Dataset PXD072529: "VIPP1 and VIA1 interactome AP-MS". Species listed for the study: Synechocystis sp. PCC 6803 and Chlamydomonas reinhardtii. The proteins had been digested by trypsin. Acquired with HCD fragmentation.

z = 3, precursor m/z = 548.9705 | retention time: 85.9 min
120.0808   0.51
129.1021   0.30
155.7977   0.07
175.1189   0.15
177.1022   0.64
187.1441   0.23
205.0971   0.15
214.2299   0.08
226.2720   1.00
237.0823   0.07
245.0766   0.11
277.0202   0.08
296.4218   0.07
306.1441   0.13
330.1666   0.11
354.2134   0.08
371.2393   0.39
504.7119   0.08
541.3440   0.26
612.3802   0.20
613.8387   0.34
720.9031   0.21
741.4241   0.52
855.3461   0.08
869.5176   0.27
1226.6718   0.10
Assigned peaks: 177.1022 [a2+], 741.4241 [y7+], 120.0808 [imm. F], 371.2393 [y3+], 613.8387 [y11++], 869.5176 [y8+], 541.3440 [y5+], 720.9031 [y13++], 612.3802 [y6+], 205.0971 [b2+], 175.1189 [y1+], 306.1441 [b3+], 330.1666 [internal TLD], 245.0766 [internal DE], 1226.6718 [y11+], 354.2134 [y3-NH3+]
First choice: GFTLDELKEAGIPVR 99%
Monoisotopic mass: 1643.8883 Da
Mass error: +0.8 ppm
Intensity explained: 67%
Cleavages seen: 9 of 14
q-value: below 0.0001
Organism: Chlamydomonas reinhardtii